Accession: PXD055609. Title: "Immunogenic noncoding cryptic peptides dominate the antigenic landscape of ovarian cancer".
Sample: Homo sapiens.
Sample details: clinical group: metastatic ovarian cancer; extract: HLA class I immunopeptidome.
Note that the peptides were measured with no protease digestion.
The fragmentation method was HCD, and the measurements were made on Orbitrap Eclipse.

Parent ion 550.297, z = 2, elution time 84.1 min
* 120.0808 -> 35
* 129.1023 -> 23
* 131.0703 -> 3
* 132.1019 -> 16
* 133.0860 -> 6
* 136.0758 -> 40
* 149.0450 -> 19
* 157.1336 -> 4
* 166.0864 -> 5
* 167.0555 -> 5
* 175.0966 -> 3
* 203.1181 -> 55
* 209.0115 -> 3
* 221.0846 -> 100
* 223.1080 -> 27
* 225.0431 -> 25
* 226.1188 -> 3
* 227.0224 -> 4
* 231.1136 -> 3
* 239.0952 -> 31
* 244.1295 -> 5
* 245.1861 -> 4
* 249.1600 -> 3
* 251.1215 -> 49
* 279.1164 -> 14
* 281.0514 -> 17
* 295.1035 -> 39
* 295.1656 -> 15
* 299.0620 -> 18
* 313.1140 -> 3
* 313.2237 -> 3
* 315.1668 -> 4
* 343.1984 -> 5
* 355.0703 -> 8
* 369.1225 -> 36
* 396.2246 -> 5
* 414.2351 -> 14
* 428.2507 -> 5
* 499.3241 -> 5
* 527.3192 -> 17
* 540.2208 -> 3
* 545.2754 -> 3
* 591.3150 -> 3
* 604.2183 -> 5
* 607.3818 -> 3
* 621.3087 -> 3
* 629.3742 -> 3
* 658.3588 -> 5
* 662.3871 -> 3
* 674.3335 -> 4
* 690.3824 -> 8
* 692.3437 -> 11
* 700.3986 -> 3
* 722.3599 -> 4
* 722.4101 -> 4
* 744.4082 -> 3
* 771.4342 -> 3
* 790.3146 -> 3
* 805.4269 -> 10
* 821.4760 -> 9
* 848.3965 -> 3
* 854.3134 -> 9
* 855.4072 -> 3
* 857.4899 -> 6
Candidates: {"FMVDKAIYL": 0.99}
From protein: Ecto-NOX disulfide-thiol exchanger 1 (ENOX1, Q8TC92)
Position in protein: 187-195
Species: Homo sapiens
Neutral mass: 1098.579 Da
Identified fragments: y1 at 132.1019, y2 at 295.1656, y5 at 607.3818, y6 at 722.4101, y7 at 821.4760, b2 at 279.1164, b5 at 621.3087, b6 at 692.3437, b7 at 805.4269, b6-H2O at 674.3335, a2 at 251.1215, internal KAI at 313.2237, internal DKA at 315.1668, internal VDK at 343.1984, internal VDKA at 414.2351, internal DKAI at 428.2507, immonium F at 120.0808, immonium Y at 136.0758